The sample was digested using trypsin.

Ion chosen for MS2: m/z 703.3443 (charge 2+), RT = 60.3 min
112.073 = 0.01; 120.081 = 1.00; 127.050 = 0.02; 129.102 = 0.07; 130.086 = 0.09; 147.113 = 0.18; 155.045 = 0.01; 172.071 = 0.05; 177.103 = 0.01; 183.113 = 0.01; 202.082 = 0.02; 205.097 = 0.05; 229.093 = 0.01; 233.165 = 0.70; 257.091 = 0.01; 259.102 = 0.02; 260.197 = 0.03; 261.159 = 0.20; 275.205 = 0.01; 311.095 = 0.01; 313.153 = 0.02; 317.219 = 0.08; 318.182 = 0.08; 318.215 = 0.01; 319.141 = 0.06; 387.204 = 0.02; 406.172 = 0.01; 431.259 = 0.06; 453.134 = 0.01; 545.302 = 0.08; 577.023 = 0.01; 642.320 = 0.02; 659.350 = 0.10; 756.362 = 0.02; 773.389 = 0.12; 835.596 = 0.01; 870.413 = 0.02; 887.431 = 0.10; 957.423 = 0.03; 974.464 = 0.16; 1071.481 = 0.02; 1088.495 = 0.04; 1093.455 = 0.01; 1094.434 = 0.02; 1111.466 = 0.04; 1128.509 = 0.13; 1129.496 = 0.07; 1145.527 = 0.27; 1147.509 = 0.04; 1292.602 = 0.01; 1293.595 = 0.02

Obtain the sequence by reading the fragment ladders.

With m/z 703.3443 and charge 2+, the precursor has a neutral mass of 1404.674 Da.

y ions, from the C-terminus, starting at water plus a proton (19.018):
y1 147.113: +128.095 = K
y2 260.197: +113.084 = L/I
y3 317.219: +57.022 = G
y4 431.259: +114.040 = N
y5 545.302: +114.043 = N
y6 659.350: +114.048 = N
y7 773.389: +114.039 = N
y8 887.431: +114.042 = N
y9 974.464: +87.033 = S
y10 1088.495: +114.031 = N
y11 1145.527: +57.032 = G
y12 1292.602: +147.075 = F
Step from the last y ion to MH+: 113.08 = L/I

For the b series, read from the N-terminus and start from a proton (1.007):
b2 261.159: +260.152 = perhaps F + L/I (order unknown)
b3 318.182: +57.023 = G

The peptide assignment is LFGNSNNNNNGLK, for which the calculated mass is 1404.675 Da. These steps cannot tell L from I.

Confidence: 99%
Annotation: 120.08 (imm F); 129.10 (y1-H2O); 130.09 (y1-NH3); 147.11 (y1); 172.07 (internal-GN); 177.10 (internal-FG-CO); 202.08 (internal-NS); 205.10 (internal-FG); 229.09 (internal-NN); 233.17 (a2); 259.10 (internal-GNS); 260.20 (y2); 261.16 (b2); 317.22 (y3); 318.18 (b3); 319.14 (internal-FGN); 387.20 (y7²⁺); 406.17 (internal-FGNS); 431.26 (y4); 545.30 (y5); 642.32 (y6-NH3); 659.35 (y6); 756.36 (y7-NH3); 773.39 (y7); 870.41 (y8-NH3); 887.43 (y8); 957.42 (b9-H2O); 974.46 (y9); 1088.50 (y10); 1128.51 (y11-NH3); 1145.53 (y11); 1292.60 (y12)